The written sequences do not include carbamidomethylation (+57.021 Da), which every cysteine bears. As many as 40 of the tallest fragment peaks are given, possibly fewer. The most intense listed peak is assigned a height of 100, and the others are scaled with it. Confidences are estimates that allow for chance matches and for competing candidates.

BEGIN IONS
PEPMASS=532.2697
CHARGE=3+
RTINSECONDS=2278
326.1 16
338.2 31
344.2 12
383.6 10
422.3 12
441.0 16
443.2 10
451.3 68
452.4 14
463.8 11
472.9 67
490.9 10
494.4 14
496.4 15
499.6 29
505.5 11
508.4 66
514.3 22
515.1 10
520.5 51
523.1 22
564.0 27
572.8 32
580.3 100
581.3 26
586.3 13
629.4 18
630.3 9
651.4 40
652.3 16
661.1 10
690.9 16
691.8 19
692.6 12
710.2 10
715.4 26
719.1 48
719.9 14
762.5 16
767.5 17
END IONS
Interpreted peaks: 338.2 y2; 451.3 y3; 580.3 y4; 651.4 y5; 441.0 y7(2+); 505.5 y8(2+); 719.1 y12(2+); 762.5 y13(2+); 344.2 b4; 586.3 b6; 715.4 b7; 472.9 b9(2+); 508.4 b10(2+); 572.8 b11(2+); 629.4 b12(2+); 452.4 y3 isotope; 581.3 y4 isotope; 652.3 y5 isotope
Call: ASGKELENDAELYR (secure)
Mods: none
Elemental formula: C67H107N19O26
Calculated monoisotopic mass: 1593.7635 Da
Bonds covered: 9 of 13
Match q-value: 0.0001
Observed mass: 1593.787 Da
Order not fixed by the main ion series: G3-K4, E5-L6, N8-D9, Y13-R14

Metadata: Experimental condition: organism: Azotobacter chroococcum; strain: NCIMB 8003; material: cells. Proteolytic enzyme: trypsin. Peptides were fragmented with CID and the spectra were recorded on Orbitrap Fusion. The fragment scans are low resolution (about ±0.5 m/z).